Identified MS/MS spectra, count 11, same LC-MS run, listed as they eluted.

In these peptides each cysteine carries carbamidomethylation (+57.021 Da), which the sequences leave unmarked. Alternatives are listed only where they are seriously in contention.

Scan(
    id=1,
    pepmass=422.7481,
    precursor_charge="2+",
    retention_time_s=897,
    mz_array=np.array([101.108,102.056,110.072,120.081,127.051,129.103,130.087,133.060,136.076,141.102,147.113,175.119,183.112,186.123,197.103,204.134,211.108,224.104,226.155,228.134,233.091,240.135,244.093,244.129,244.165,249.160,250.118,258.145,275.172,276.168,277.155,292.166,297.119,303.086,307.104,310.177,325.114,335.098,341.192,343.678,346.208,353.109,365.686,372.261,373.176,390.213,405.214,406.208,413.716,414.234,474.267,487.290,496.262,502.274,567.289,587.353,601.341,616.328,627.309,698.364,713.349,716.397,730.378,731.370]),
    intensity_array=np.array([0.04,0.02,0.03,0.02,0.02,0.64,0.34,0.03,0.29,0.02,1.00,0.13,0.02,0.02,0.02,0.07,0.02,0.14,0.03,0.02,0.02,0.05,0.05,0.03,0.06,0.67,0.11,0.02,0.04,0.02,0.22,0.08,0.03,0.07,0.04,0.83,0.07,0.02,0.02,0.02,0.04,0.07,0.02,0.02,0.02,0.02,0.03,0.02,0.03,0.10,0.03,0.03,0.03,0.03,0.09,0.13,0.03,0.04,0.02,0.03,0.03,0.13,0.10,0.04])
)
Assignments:
147.113	y1 +K
204.134	y2 +G
275.172	y3 +A
346.208	y4 +A
474.267	y5 +Q
587.353	y6 +L
716.397	y7 +E
258.145	b2 +KE
129.103	y1-H2O
130.087	y1-NH3
186.123	y2-H2O
240.135	b2-H2O
277.155	b5-NH3^2
101.108	a1
414.234	precursor-NH3^2
102.056	Imm-E
Plausible peptides: {"KELQAAGK": "99%"}
Probably co-isolated: LNEDKPK (2+), giving b2 228.134, y2 244.165, y3 372.261, y4 487.290, y5 616.328, y6 730.378

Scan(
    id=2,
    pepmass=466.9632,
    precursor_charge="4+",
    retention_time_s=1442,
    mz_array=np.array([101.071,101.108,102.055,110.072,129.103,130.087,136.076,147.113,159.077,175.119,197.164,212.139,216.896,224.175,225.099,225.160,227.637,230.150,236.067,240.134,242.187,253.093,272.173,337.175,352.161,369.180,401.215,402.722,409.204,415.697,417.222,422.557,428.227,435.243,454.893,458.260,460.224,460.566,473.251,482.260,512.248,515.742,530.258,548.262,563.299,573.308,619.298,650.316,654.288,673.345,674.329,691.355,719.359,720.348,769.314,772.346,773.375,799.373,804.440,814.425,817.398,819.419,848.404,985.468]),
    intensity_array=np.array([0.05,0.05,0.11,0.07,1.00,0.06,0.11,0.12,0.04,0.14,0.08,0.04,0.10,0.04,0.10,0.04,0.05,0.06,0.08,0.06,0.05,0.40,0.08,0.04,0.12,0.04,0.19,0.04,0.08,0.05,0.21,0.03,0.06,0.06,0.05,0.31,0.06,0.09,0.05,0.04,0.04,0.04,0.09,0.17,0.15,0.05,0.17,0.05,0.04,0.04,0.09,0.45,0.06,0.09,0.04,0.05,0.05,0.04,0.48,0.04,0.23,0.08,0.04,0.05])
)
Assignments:
147.113	y1 +K
719.359	y6
848.404	y7 +E
460.224	y8^2 +A
129.103	y1-H2O
130.087	y1-NH3
415.697	y7-H2O^2
515.742	y9-H2O^2
240.134	b2-H2O
369.180	b3-H2O
482.260	b4-H2O
102.055	a1
230.150	a2
101.108	Imm-K
Plausible peptides: {"EKEISDDEAEEEKGEK": "90%"}
Probably co-isolated: DHVTKPTAMGQGR (3+), giving y1 175.119, b2 253.093, b3 352.161, y4 417.222, y5 548.262, y6 619.298, y7 720.348, y8 817.398

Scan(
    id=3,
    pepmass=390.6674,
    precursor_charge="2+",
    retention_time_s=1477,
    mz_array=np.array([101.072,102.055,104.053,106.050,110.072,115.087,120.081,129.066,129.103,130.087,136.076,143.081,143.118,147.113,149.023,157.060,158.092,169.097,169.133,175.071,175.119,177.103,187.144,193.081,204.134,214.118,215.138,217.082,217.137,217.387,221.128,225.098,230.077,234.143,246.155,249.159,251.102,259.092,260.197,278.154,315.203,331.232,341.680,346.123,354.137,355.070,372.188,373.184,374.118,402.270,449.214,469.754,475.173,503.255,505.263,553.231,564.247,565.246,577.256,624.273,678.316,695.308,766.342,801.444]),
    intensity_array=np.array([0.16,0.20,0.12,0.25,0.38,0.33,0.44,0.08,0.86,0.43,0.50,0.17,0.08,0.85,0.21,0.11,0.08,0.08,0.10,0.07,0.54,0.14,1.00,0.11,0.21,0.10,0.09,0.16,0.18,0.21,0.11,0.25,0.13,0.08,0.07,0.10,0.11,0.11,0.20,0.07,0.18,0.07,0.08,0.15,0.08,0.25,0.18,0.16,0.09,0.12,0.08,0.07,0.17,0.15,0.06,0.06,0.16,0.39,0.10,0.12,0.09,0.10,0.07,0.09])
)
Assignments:
106.050	y1 +S
193.081	y2 +S
564.247	y5 +EEI
217.082	b2 +TD
346.123	b3 +E
475.173	b4 +E
175.071	y2-H2O
102.055	Imm-E
Plausible peptides: {"TDEEISS": "90%"}

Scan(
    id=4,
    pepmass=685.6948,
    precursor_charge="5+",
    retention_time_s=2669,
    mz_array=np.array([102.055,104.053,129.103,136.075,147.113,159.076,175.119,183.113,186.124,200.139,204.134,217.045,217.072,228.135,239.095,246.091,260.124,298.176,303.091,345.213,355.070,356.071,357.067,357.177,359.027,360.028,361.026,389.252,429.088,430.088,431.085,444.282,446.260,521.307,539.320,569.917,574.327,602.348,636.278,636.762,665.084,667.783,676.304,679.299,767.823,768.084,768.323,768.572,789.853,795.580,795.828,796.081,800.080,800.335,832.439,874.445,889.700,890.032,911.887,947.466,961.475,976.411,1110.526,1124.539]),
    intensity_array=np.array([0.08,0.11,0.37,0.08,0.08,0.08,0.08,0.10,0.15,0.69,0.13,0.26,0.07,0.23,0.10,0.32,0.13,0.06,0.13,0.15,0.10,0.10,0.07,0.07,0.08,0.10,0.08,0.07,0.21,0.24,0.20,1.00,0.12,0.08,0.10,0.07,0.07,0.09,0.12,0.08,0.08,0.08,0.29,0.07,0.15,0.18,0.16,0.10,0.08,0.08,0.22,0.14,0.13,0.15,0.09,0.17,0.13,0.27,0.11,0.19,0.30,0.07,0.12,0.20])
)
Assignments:
147.113	y1 +K
204.134	y2 +G
676.304	y6
789.853	y14^2
569.917	y15^3 +E
911.887	y16^2 +D
976.411	y17^2 +E
889.700	y24^3
228.135	b2 +NL
357.177	b3 +E
129.103	y1-H2O
186.124	y2-H2O
200.139	a2
102.055	Imm-E
104.053	Imm-M
890.032	y24^3 isotope
Plausible peptides: {"NLESEGKPEDEGSTEDEGKSDEEEKPDMEGK": "90%"}
Probably co-isolated: MNYSGDQGQTIR (2+), giving y1 175.119, b2 246.091, y3 389.252, y8 874.445, y9 961.475, y10 1124.539

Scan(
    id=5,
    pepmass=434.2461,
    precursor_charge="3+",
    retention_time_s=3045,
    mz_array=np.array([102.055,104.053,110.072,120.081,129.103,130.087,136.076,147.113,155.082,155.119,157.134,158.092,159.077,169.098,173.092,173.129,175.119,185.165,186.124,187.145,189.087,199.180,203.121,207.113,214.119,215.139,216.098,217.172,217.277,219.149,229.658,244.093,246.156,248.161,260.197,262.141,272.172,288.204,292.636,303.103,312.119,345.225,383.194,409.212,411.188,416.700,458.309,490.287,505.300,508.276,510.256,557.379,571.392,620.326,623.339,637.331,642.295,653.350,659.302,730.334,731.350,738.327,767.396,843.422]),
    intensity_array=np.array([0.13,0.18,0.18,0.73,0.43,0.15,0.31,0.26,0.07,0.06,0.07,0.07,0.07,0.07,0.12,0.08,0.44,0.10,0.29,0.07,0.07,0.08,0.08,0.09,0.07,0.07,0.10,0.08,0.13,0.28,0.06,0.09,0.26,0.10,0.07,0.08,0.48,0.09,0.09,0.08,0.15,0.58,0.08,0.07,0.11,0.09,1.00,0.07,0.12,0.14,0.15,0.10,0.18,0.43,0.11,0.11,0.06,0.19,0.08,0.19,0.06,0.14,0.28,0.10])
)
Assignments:
175.119	y1 +R
246.156	y2 +A
345.225	y3 +V
458.309	y4 +I
229.658	y4^2
571.392	y5 +I
659.302	b6
730.334	b7 +A
843.422	b8 +I
158.092	y1-NH3
292.636	b5-H2O^2
102.055	Imm-E
Plausible peptides: {"KDEQTGAIIVAR": "99%"}

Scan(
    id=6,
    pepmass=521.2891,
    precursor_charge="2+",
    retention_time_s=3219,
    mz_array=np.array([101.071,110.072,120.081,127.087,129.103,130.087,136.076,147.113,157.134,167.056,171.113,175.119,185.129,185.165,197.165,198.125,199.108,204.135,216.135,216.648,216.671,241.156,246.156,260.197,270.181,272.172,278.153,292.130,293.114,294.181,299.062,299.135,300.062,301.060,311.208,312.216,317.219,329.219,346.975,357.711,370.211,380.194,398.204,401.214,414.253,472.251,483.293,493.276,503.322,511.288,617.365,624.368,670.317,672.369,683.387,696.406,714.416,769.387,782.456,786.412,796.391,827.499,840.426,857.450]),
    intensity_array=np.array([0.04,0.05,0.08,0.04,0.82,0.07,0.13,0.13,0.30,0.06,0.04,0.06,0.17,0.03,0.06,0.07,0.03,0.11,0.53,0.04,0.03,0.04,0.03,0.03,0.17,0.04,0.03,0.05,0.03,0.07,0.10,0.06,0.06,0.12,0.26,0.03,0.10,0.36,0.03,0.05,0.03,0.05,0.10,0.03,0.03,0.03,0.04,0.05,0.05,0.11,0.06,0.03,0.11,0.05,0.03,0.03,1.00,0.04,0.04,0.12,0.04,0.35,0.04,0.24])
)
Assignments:
175.119	y1 +R
672.369	y6
216.135	b2 +KS
370.211	b4 +GP
483.293	b5 +L
198.125	b2-H2O
199.108	b2-NH3
Plausible peptides: {"KSGPLPSAER": "90%"}
Probably co-isolated: SKLPNSVLGK (2+), giving y1 147.113, y2 204.135, y3 317.219, b3 329.219, y5 503.322, y6 617.365, y7 714.416, y8 827.499

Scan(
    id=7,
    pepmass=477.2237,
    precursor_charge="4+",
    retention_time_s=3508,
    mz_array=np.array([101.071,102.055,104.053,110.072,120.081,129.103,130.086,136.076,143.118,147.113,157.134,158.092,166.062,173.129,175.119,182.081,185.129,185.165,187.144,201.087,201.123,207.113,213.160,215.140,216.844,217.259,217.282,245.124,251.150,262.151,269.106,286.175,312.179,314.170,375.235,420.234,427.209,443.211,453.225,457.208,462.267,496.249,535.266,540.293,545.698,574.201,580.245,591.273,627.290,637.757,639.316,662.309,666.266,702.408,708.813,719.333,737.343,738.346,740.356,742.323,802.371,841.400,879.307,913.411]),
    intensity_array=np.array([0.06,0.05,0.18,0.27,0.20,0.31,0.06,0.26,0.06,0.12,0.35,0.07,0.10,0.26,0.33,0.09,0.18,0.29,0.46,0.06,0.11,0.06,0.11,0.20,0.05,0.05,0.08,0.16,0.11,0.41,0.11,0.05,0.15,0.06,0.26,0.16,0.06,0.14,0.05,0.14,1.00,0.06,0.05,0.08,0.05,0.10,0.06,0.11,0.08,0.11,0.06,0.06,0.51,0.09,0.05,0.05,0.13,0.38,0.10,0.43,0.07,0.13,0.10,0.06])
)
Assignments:
175.119	y1 +R
262.151	y2 +S
375.235	y3 +L
462.267	y4 +S
185.129	b2 +AI
453.225	b4 +MH
719.333	b6 +HE
913.411	b8 +GH
457.208	b8^2
580.245	b10^2 +MD
637.757	b11^2 +D
666.266	b12^2 +G
158.092	y1-NH3
245.124	y2-NH3
157.134	a2
173.129	internal-IS-CO
201.123	internal-IS
269.106	internal-MH
102.055	Imm-E
104.053	Imm-M
110.072	Imm-H
Plausible peptides: {"AIMHHEGHMDDGISLSR": "99%"}

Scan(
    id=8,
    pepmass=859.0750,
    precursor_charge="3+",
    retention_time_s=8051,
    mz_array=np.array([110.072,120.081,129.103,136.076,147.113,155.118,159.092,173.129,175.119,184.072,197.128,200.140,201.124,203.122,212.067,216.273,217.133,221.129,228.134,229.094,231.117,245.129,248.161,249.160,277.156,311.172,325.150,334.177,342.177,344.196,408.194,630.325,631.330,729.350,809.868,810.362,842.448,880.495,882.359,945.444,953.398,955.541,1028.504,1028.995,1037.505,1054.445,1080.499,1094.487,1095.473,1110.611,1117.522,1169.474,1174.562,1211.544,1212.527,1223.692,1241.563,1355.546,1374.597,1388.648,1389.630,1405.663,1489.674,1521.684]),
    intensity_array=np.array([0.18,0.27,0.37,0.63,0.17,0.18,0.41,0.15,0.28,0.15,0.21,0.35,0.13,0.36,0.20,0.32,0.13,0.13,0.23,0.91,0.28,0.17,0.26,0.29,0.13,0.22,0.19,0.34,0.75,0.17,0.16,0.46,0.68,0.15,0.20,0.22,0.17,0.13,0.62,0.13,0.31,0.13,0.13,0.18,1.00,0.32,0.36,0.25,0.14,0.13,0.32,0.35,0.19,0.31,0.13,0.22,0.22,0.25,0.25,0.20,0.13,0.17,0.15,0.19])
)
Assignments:
147.113	y1 +K
1405.663	y11
1037.505	y18^2
1117.522	y19^2 +C
229.094	b2 +NN
342.177	b3 +L
129.103	y1-H2O
1028.504	y18-H2O^2
1028.995	y18-NH3^2
212.067	b2-NH3
325.150	b3-NH3
110.072	Imm-H
120.081	Imm-F
Plausible peptides: {"NNLCPSGSNIISNLFKEDCHQK": "90%"}

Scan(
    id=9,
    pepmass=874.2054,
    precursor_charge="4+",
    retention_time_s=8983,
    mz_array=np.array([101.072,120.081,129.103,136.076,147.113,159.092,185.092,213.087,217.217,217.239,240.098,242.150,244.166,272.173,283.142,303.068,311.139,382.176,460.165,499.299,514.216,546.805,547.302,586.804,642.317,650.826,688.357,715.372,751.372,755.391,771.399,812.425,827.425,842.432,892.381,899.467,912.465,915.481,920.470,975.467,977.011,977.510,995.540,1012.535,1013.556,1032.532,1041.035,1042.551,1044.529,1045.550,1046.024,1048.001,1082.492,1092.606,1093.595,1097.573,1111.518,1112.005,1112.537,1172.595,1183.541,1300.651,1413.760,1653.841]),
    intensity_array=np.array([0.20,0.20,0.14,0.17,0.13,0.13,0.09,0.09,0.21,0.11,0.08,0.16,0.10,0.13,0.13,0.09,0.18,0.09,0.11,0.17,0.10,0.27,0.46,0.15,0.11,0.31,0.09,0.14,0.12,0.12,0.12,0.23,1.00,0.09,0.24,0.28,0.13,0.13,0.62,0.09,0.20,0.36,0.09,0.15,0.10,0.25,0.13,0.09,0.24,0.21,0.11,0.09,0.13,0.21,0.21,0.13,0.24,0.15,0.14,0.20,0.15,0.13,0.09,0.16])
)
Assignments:
272.173	y2 +PR
499.299	y4 +NL
812.425	y7 +PTD
899.467	y8 +S
1012.535	y9 +L
1653.841	y15
827.425	y15^2
920.470	y16^2 +W
977.011	y17^2 +L
1041.035	y18^2 +Q
1097.573	y19^2 +L
715.372	b7
915.481	b9 +LS
1044.529	b10 +E
1172.595	b11 +Q
586.804	b11^2
1300.651	b12 +Q
650.826	b12^2
1413.760	b13 +L
771.399	b14^2 +Q
1032.532	y18-NH3^2
185.092	b2-H2O
642.317	b12-NH3^2
912.465	b16-NH3^2
242.150	internal-QL
514.216	internal-PSDVD
101.072	Imm-Q
159.092	Imm-W
977.510	y17^2 isotope
Plausible peptides: {"TTGARVELSEQQLQLWPSDVDKLSPTDNLPR": "90%"}

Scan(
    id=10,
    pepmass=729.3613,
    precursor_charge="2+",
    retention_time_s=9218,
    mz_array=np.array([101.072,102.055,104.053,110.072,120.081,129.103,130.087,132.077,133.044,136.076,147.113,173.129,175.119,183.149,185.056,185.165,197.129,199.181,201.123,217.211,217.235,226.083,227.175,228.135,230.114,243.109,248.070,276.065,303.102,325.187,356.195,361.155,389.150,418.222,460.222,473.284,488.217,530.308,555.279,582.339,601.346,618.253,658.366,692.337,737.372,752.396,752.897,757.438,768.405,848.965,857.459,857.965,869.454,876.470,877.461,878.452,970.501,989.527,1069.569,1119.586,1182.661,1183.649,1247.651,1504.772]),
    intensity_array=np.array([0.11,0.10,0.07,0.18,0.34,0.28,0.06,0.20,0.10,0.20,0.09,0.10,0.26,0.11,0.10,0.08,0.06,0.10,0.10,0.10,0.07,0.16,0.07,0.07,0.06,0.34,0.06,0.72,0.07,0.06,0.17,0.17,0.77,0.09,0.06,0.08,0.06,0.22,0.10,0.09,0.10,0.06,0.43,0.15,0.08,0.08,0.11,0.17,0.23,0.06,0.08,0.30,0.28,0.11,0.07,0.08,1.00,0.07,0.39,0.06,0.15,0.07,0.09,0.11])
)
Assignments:
175.119	y1 +R
582.339	y4 +LFF
768.405	y6 +GE
869.454	y7 +T
970.501	y8 +T
1069.569	y9 +V
1182.661	y10 +L
276.065	b2 +CD
389.150	b3 +L
488.217	b4 +V
133.044	a1
248.070	a2
361.155	a3
460.222	a4
173.129	internal-VT-CO
201.123	internal-VT
102.055	Imm-E
120.081	Imm-F
Plausible peptides: {"CDLVTTGELFFR": "99%"}
Probably co-isolated: VSDSISAQYPVVDHEFDAVVVGAGGAGLR (4+), giving y5 473.284, y6 530.308, y7 601.346, y8 658.366, y9 757.438

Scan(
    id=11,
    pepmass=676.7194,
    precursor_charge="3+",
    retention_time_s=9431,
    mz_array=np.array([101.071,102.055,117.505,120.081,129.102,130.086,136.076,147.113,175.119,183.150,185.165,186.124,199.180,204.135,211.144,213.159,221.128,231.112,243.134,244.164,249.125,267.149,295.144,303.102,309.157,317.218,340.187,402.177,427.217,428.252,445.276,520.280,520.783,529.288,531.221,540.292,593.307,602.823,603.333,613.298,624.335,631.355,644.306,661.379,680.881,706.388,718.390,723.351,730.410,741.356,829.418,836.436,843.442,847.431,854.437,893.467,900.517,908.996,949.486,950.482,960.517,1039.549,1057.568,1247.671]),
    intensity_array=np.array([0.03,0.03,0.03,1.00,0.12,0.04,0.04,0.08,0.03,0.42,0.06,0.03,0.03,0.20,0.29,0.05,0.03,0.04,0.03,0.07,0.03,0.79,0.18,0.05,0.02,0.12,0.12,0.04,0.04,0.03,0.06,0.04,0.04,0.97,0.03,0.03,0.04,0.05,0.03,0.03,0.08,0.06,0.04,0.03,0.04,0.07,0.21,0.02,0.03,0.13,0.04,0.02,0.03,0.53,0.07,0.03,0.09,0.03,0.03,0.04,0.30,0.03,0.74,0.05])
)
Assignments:
175.119	y1 +R
843.442	y7
540.292	y9^2 +HV
1247.671	y11 +PA
624.335	y11^2
680.881	y12^2 +L
730.410	y13^2 +V
213.159	b2 +VL
185.165	a2
102.055	Imm-E
120.081	Imm-F
Plausible peptides: {"VLLENVLPAHVAEHFLAR": "90%"}
Probably co-isolated: FFPLESWQIGK (2+), giving y1 147.113, y2 204.135, b2 295.144, y3 317.218, y4 445.276, y5 631.355, y6 718.390, y7 847.431, y8 960.517, y9 1057.568

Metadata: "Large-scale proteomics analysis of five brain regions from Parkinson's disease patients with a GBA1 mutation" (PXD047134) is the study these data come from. The origin of the sample is Homo sapiens. The sample: material: brain tissue; clinical group: idiopathic Parkinson's disease. The protein sample was treated with trypsin for digestion. The measurements used Q Exactive HF as the mass spectrometer and HCD for fragmentation.